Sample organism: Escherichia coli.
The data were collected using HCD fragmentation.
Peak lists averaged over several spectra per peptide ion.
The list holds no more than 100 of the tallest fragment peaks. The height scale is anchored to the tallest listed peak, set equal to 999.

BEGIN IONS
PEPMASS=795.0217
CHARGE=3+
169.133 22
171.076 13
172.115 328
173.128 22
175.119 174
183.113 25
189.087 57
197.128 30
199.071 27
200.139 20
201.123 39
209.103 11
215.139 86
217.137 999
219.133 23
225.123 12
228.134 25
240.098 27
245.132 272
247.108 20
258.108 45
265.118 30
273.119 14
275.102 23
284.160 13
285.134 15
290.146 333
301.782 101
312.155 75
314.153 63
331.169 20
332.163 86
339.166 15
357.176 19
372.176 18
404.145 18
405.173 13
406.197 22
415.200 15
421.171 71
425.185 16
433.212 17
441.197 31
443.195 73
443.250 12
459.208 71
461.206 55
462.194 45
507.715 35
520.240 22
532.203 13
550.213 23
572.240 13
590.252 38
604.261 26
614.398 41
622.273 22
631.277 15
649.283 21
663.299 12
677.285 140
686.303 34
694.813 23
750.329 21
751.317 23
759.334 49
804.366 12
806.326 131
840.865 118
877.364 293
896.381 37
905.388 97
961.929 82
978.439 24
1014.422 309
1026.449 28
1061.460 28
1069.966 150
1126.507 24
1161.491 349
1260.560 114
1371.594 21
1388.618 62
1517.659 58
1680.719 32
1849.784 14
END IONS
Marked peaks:
175.119 y1 +R
290.146 y2 +D
405.173 y3 +D
462.194 y4 +G
590.252 y5 +Q
677.285 y6 +S
806.326 y7 +E
877.364 y8 +A
1014.422 y9 +H
507.715 y9^2+
1161.491 y10 +F
1260.560 y11 +V
1388.618 y12 +Q
694.813 y12^2+
1517.659 y13 +E
759.334 y13^2+
1680.719 y14 +Y
840.865 y14^2+
905.388 y15^2+ +E
961.929 y16^2+ +L
1026.449 y17^2+ +E
1069.966 y18^2+ +S
1126.507 y19^2+ +L
245.132 b2 +ML
332.163 b3 +S
461.206 b4 +E
273.119 y2-17
572.240 y5-18
622.273 y11-17^2+
1371.594 y12-17
686.303 y12-17^2+
750.329 y13-18^2+
896.381 y15-18^2+
1061.460 y18-17^2+
314.153 b3-18
443.195 b4-18
217.137 a2
433.212 a4
173.128 internal-LS-28
183.113 internal-LS-18
200.139 internal-QV-28
201.123 internal-LS
209.103 internal-HA
228.134 internal-QV
240.098 internal-EQ-18
258.108 internal-EQ
285.134 internal-FH
339.166 internal-EQV-18
357.176 internal-EQV
372.176 internal-ELE
406.197 internal-LEY
421.171 internal-YEQ
425.185 internal-HAES
443.250 internal-LSEL
459.208 internal-SELE
520.240 internal-YEQV
550.213 internal-EYEQ
Best hit: MLSELEYEQVFHAESQGDDR
How sure: 99%
Modified residues: none
Calculated monoisotopic mass: 2382.0434 Da
Backbone bonds with an ion: 19 of 19